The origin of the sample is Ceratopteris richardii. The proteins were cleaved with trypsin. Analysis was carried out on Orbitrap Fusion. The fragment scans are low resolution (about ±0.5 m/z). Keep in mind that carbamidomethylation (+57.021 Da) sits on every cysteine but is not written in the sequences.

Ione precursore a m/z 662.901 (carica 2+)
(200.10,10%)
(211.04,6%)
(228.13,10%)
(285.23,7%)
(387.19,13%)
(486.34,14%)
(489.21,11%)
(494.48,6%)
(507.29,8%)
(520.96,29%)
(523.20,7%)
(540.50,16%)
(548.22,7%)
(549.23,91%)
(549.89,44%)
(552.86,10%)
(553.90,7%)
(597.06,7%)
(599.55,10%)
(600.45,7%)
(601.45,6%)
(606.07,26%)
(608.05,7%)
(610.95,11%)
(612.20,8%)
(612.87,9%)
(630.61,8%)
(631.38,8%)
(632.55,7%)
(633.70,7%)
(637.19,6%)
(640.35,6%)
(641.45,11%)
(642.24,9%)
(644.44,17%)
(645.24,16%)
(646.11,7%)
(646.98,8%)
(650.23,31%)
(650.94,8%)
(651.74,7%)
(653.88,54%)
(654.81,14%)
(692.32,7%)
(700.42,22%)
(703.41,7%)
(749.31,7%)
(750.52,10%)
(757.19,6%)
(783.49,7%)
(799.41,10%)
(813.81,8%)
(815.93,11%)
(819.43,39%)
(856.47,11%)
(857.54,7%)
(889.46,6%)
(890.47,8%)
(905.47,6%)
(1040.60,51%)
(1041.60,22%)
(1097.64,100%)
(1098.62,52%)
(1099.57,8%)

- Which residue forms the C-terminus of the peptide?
  Arginine (R)

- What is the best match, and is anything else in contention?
  NIGPSGVTIVIVR
Confidence: 99%

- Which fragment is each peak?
  - a2, 200.10
- b2-NH3, 211.04
- b2, 228.13
- b3, 285.23
- y3, 387.19
- y4, 486.34
- y10++, 520.96
- y11++, 549.23
- y12++, 606.07
- precursor-H2O++, 653.88
- y6, 700.42
- y7, 799.41
- y8, 856.47
- y8 iso1, 857.54
- y10, 1040.60
- y10 iso1, 1041.60
- y11, 1097.64
- y11 iso1, 1098.62

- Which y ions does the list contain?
  y3, y4, y6, y7, y8, y10, y11 and y12.

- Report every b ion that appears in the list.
  b2 and b3.

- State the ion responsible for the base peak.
  What appears at m/z 1097.64 is y11, namely the last 11 residues (GPSGVTIVIVR), charge 1+.